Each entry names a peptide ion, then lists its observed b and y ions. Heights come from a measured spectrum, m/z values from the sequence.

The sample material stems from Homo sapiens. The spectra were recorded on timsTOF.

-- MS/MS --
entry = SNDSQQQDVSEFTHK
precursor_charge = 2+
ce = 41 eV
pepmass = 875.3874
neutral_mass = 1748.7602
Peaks
284.172  63.8% y2; 532.200  41.4% b5; 532.288  67.2% y4; 661.330  25.9% y5
748.362  56.9% y6; 847.431  100.0% y7; 962.458  43.1% y8; 1218.575  46.6% y10

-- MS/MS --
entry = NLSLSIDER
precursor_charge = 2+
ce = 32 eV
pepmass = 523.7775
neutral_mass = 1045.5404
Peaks
175.119  25.0% y1; 304.162  38.6% y2; 315.166  27.2% b3; 419.188  25.0% y3
532.273  28.1% y4; 619.305  36.8% y5; 732.389  36.4% y6; 819.421  100.0% y7

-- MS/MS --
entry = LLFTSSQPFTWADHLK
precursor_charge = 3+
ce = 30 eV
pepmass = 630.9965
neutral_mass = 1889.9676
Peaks
557.788  46.5% y9++; 665.333  30.3% y11++; 759.373  100.0% y13++; 769.399  72.7% y6
777.414  75.8% b7; 832.907  72.7% y14++; 870.447  51.5% y7; 1114.568  44.4% y9

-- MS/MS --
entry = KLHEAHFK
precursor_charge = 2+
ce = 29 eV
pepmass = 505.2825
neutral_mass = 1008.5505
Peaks
242.186  53.3% b2; 379.245  25.7% b3; 631.320  100.0% y5; 716.384  42.8% b6
768.379  20.0% y6; 881.463  49.5% y7